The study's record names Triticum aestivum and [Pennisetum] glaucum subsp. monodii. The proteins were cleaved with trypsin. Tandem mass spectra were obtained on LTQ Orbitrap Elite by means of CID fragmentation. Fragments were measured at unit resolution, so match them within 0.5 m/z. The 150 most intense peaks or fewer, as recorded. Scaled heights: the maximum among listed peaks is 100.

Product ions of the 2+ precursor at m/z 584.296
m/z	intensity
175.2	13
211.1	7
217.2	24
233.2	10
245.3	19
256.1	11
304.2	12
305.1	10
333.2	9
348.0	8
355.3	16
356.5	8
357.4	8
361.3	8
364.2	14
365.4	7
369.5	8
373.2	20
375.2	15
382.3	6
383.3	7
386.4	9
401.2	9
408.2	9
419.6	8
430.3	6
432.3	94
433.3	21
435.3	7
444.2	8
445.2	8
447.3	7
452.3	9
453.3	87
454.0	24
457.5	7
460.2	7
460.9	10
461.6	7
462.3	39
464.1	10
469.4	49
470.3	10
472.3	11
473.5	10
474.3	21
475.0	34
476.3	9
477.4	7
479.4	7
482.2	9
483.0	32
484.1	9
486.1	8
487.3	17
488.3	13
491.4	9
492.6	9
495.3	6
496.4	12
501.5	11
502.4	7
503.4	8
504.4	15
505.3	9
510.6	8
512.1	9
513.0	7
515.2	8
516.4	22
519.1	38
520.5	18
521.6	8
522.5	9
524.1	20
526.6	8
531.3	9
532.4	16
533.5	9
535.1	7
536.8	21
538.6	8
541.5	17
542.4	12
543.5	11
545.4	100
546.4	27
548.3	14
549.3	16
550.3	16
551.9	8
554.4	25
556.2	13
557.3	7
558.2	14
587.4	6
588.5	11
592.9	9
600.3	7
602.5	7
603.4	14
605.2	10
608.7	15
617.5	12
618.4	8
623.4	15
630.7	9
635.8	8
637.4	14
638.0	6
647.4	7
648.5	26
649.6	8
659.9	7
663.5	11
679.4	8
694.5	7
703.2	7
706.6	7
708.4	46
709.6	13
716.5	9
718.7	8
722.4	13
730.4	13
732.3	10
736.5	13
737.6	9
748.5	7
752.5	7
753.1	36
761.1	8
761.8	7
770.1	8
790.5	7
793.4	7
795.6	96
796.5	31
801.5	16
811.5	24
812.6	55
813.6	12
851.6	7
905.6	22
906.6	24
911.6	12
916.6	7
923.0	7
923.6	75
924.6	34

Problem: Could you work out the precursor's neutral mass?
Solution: Neutral mass = 2 × (m/z − 1.00728) = 1166.577 Da.

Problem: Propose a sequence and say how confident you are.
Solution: MLQSYLGAER (0.99)

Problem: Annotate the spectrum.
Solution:
y5+: 545.4
y7+: 795.6
y4+: 432.3
y8+: 923.6
y6+: 708.4
y8++: 462.3
y9++: 519.1
y8+ 13C: 924.6
y7+ 13C: 796.5
y5+ 13C: 546.4
a2+: 217.2
y4+ 13C: 433.3
b3+: 373.2
b2+: 245.3
b3-H2O+: 355.3
b5+: 623.4
y3+: 375.2
y1+: 175.2
b6+: 736.5
y2+: 304.2
b7+: 793.4
b4+: 460.2

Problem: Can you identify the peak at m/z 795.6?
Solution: m/z 795.6 represents y7+, namely the last 7 residues (SYLGAER), charge 1+.